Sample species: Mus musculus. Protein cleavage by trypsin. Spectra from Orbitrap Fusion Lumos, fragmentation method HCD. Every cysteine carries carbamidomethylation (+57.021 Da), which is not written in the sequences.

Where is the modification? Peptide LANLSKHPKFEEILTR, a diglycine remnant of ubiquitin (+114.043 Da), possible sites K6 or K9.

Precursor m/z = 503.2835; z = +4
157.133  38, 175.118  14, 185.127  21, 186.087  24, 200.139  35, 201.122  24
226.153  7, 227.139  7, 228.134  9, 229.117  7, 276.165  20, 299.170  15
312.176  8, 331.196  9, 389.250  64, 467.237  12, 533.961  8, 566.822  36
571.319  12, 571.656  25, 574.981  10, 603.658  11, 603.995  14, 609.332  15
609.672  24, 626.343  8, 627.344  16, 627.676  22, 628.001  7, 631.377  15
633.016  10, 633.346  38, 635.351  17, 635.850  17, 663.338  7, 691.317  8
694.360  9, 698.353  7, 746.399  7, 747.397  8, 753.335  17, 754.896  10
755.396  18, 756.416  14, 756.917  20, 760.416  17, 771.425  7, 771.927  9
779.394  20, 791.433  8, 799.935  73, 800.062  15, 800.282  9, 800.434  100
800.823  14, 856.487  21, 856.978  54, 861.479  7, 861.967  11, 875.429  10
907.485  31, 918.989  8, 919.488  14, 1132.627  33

The modification must be on K6, not on K9, to fit y9^2 at 566.822, y10^2 at 635.351 and y9 at 1132.627. K6 carries the modification: LANLSK(gg)HPKFEEILTR.

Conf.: confident
Assignments: 175.118: y1, 276.165: y2, 389.250: y3, 631.377: y5, 760.416: y6, 907.485: y7, 1132.627: y9, 566.822: y9^2, 635.351: y10^2, 756.416: y11^2, 799.935: y12^2, 571.319: y13^3, 609.332: y14^3, 633.016: y15^3, 185.127: b2, 299.170: b3, 754.896: b12^2, 626.343: y10-H2O^2, 157.133: a2, 186.087: AN internal, 200.139: NL-CO internal, 201.122: LS internal, 226.153: PK internal, 228.134: NL internal, 467.237: SK(gg)H internal, 609.672: y14^3 13C, 635.850: y10^2 13C, 755.396: b12^2 13C, 756.917: y11^2 13C, 800.434: y12^2 13C